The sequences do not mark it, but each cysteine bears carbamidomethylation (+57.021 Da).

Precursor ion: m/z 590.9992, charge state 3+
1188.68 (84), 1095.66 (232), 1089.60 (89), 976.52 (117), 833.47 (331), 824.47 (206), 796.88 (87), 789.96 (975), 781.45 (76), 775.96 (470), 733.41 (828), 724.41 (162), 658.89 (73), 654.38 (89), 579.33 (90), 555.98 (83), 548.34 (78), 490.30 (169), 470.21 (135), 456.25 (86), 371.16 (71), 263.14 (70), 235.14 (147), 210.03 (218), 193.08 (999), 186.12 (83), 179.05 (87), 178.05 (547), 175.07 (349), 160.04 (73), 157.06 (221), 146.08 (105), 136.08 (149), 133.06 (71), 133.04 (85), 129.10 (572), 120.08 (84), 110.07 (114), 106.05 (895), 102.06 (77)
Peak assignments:
y1: 106.05
y2: 193.08
b2: 263.14
b4: 490.30
b9: 1095.66
b9^2+: 548.34
b11^2+: 654.38
b13^2+: 733.41
b14^2+: 789.96
b15^2+: 833.47
y2-H2O: 175.07
b13-H2O^2+: 724.41
b14-NH3^2+: 781.45
b15-H2O^2+: 824.47
a2: 235.14
int(PDTG): 371.16
imm H: 110.07
imm Y: 136.08
Match: VYKVLKQVHPDTGISS (confidence 0.90)
PTMs: none; Formula: C80H131N21O24; Mass error: +4.6 ppm; Intensity explained: 63%; Cleavages seen: 7 of 15; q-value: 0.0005; Neutral mass: 1769.976 Da; Stretches of unproven order: V1-Y2, K3-V4, L5-H9, P10-D11, T12-G13

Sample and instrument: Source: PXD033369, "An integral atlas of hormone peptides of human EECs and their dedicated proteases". Sample organism: Homo sapiens. Lysates: urea lysis, methanol/chloroform peptide extraction; supernatants acidified. Reduction/alkylation, Oasis HLB SPE. Nano-LC C18 (Poroshell 50 cm), 95 min gradient, Orbitrap Exploris 480 DDA, stepped HCD. Recorded for this sample: genotype: wild type. The experiment did not involve protease digestion of the sample. Acquisition was done on Orbitrap Exploris 480.